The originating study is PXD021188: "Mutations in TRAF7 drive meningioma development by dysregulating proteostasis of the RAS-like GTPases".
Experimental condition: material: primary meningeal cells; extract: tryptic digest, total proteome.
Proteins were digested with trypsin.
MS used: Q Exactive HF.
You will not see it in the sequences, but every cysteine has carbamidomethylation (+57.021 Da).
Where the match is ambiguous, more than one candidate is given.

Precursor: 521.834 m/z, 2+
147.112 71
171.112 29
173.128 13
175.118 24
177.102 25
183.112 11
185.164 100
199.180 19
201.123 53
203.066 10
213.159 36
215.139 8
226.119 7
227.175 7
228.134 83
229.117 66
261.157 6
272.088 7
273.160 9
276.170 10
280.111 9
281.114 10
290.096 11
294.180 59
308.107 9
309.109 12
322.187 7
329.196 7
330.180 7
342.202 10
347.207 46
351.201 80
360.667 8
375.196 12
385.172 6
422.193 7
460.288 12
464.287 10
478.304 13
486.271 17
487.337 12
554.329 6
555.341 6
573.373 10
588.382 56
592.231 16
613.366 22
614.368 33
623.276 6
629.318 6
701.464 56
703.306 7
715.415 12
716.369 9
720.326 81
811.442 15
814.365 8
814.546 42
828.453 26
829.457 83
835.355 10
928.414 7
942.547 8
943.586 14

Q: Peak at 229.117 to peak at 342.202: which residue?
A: Delta = 113.085; match: leucine or isoleucine (L/I) (residue mass 113.084).

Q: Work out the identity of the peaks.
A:
147.112: y1
487.337: y4
588.382: y5
701.464: y6
814.546: y7
943.586: y8
229.117: b2
342.202: b3
201.123: a2

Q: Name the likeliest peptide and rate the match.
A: VEILTALRK
Est. probability: 98%

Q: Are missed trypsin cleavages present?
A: 1, located after R8.

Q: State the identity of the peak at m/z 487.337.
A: m/z 487.337 is labelled y4, which refers to the last 4 residues (ALRK), charge 1+.